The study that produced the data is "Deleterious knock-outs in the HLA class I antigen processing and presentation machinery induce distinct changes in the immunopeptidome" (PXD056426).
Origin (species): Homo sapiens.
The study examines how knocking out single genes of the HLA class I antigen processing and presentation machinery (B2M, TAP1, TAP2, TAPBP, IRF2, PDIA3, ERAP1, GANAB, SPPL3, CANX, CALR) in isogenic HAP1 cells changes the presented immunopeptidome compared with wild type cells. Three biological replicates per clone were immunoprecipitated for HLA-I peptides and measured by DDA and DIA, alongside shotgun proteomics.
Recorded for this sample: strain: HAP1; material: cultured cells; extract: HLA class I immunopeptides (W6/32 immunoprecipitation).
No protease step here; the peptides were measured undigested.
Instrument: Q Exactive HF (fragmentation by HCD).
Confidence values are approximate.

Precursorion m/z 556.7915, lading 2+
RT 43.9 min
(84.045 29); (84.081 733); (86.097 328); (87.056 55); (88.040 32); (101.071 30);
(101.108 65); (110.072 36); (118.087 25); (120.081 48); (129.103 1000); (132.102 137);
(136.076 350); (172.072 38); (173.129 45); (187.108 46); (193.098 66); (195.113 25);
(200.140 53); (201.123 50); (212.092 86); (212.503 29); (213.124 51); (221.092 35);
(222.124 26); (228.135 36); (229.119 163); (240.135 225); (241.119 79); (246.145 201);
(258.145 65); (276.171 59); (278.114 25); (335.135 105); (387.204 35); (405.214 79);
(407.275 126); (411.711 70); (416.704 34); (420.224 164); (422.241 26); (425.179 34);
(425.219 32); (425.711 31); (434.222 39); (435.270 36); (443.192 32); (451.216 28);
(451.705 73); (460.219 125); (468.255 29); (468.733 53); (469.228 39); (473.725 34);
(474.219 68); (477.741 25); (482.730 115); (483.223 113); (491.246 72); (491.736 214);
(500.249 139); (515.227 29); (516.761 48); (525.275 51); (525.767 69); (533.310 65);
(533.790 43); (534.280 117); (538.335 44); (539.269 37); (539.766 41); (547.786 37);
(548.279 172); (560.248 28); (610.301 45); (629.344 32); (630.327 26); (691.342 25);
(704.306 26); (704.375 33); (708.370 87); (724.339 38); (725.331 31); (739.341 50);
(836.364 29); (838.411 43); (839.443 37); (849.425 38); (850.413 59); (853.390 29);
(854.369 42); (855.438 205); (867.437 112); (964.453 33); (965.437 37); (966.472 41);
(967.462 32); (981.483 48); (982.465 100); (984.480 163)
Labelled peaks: 132.10 = y1 +L, 246.15 = y2 +N, 708.37 = y6, 855.44 = y7 +F, 984.48 = y8 +E, 258.15 = b2 +KE, 405.21 = b3 +F, 533.31 = b4 +K, 704.38 = b6 +NG, 867.44 = b7 +Y, 434.22 = b7++, 981.48 = b8 +N, 491.25 = b8++, 228.14 = y2-H2O, 229.12 = y2-NH3, 691.34 = y6-NH3, 838.41 = y7-NH3, 966.47 = y8-H2O, 967.46 = y8-NH3, 240.14 = b2-H2O, 241.12 = b2-NH3, 387.20 = b3-H2O, 629.34 = b5-H2O, 630.33 = b5-NH3, 849.43 = b7-H2O, 850.41 = b7-NH3, 425.22 = b7-H2O++, 425.71 = b7-NH3++, 964.45 = b8-NH3, 482.73 = b8-NH3++, 101.11 = a1, 839.44 = a7, 547.79 = parent-H2O++, 548.28 = parent-NH3++, 335.14 = internal NGY, 84.05 = Imm-E-H2O, 84.08 = Imm-K-NH3, 86.10 = Imm-L/I, 87.06 = Imm-N, 120.08 = Imm-F, 136.08 = Imm-Y
Peptide: KEFKNGYNL
Match confidence: 99%
Other possibilities: -
Molecular formula: C51H77N13O15
Precursor error: +2.0 ppm
Bonds covered: 7 of 8
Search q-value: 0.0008
Protein: Myc-associated zinc finger protein (MAZ, P56270)
Taxon: Homo sapiens